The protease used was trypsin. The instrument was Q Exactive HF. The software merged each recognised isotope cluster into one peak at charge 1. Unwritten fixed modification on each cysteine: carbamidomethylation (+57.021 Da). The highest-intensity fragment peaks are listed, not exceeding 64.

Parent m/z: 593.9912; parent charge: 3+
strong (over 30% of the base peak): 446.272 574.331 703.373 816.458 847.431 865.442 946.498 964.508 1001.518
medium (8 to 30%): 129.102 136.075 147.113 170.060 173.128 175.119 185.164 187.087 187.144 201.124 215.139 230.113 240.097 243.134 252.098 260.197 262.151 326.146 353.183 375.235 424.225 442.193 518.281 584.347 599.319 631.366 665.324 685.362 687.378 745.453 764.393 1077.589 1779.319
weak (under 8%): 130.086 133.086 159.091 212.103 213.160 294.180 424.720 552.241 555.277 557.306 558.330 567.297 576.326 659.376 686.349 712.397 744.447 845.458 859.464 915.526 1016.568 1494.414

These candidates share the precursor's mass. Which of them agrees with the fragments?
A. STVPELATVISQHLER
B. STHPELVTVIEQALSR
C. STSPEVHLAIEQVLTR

Option B.

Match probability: 99%
Assigned peaks: 703.373 -> y6; 816.458 -> y7; 847.431 -> b8-H2O; 574.331 -> y5; 946.498 -> b9-H2O; 865.442 -> b8; 446.272 -> y4; 964.508 -> b9; 665.324 -> b6; 764.393 -> b7; 375.235 -> y3; 262.151 -> y2; 175.119 -> y1; 215.139 -> int(EL-CO); 685.362 -> y6-H2O; 243.134 -> int(EL); 201.124 -> int(VT); 1077.589 -> b10; 173.128 -> int(VT-CO); 326.146 -> b3; 185.164 -> int(LV-CO); 915.526 -> y8; 557.306 -> y5-NH3; 212.103 -> b4++; 552.241 -> b5; 1016.568 -> y9; 558.330 -> y10++; 686.349 -> y6-NH3; 213.160 -> int(LV)